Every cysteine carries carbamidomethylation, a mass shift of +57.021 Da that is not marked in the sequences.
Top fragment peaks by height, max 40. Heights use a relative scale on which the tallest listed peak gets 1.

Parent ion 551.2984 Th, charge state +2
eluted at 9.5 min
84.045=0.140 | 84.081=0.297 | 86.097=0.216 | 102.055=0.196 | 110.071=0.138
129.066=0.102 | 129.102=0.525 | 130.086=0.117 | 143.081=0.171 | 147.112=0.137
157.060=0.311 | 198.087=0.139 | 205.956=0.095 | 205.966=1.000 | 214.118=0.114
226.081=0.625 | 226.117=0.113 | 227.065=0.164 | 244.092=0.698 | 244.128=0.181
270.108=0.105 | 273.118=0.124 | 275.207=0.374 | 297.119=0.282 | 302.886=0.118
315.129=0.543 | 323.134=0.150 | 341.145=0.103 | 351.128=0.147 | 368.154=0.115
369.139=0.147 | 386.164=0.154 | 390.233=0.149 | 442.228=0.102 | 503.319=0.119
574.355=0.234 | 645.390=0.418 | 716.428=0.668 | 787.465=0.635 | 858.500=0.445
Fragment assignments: {"y1 +K": 147.112, "y2 +K": 275.207, "y3 +D": 390.233, "y4 +L": 503.319, "y5 +A": 574.355, "y6 +A": 645.390, "y7 +A": 716.428, "y8 +A": 787.465, "y9 +A": 858.500, "b2 +[+42.0106]-SN": 244.092, "b3 +A": 315.129, "b4 +A": 386.164, "y1-H2O": 129.102, "y1-NH3": 130.086, "b2-H2O": 226.081, "b2-NH3": 227.065, "b3-H2O": 297.119, "b4-H2O": 368.154, "b4-NH3": 369.139, "a1": 102.055, "int(AA)": 143.081, "int(AAA)": 214.118, "int(DK)": 244.128, "Imm-K-NH3": 84.081, "Imm-L/I": 86.097}
Top hit: [+42.0106]-SNAAAAALDKK
Posterior probability: 80%
Alternative assignments: something unlisted [20%]

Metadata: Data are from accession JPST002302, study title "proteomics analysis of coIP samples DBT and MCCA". The sample analysed here came from Mus musculus. Conditions of this sample: genotype: wild type; treatment: anti-MCCA antibody pull-down. The digestion used trypsin. Peptides were fragmented with HCD and the spectra were recorded on Q Exactive.